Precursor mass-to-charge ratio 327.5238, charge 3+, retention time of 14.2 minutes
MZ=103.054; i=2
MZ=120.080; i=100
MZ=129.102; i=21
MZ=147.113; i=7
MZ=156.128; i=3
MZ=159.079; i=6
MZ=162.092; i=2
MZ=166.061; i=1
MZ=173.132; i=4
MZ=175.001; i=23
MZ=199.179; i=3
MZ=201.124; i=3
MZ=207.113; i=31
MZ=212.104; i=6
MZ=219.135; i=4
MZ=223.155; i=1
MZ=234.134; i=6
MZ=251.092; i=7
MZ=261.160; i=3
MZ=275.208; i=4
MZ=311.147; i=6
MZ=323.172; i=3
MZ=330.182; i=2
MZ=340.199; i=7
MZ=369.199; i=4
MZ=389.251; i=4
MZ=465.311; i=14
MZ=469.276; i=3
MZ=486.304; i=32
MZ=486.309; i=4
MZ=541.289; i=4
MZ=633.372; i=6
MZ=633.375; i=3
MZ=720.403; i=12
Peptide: FLSFPNKK (0.99)
Modifications: none; Chemical formula: C48H73N11O11; Monoisotopic mass: 979.5491 Da; Precursor mass error: +0.5 ppm; Bond coverage: 6 of 7; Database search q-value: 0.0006; Specificity: one end was not made by the enzyme; Order taken from the database: F1-L2
Assigned peaks:
* 120.080 = imm. F
* 129.102 = y1-H2O
* 147.113 = y1
* 201.124 = int(LS)
* 212.104 = int(PN)
* 261.160 = b2
* 275.208 = y2
* 330.182 = b3-H2O
* 340.199 = int(PNK)
* 389.251 = y3
* 469.276 = y4-NH3
* 486.304 = y4
* 633.372 = y5
* 720.403 = y6

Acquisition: The peptides result from digestion with trypsin.